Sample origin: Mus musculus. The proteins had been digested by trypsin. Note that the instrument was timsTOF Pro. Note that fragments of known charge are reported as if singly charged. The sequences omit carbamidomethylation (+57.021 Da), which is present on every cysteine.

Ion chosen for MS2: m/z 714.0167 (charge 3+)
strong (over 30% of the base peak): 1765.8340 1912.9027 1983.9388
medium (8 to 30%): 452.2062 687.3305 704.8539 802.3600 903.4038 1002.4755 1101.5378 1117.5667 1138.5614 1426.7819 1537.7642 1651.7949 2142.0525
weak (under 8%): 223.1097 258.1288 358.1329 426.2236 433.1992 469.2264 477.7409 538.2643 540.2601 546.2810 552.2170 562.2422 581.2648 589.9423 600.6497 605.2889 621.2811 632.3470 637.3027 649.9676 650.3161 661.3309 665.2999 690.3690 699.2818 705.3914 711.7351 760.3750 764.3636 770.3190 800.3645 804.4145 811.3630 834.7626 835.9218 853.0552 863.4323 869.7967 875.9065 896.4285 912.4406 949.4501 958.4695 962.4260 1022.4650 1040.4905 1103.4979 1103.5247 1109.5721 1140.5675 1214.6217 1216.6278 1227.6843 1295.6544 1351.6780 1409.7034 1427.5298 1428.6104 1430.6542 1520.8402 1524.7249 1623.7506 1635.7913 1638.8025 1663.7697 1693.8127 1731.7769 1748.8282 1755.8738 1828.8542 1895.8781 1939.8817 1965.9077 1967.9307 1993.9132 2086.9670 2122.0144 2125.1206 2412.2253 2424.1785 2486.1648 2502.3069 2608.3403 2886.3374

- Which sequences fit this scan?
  {"GVAFNNEGHLVVTDFNNHR": "very high"}

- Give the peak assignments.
  - internal NNE, 358.1329
- y(3), 426.2236
- y(7)++, 452.2062
- y(4), 540.2601
- b(13)-NH3++, 661.3309
- y(5), 687.3305
- y(12)++, 704.8539
- y(13)-H2O++, 760.3750
- y(6), 802.3600
- y(7), 903.4038
- y(8), 1002.4755
- b(10)-NH3, 1022.4650
- y(9), 1101.5378
- b(11), 1138.5614
- y(10), 1214.6217
- y(11), 1351.6780
- y(13), 1537.7642
- y(14), 1651.7949
- y(15)-NH3, 1748.8282
- y(15), 1765.8340
- b(17), 1828.8542
- y(16)-NH3, 1895.8781
- y(16), 1912.9027
- b(18), 1965.9077
- y(17), 1983.9388

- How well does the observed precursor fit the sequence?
  Theoretical m/z = 714.0155, thus error = +1.7 ppm.

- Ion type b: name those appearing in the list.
  b11, b17 and b18.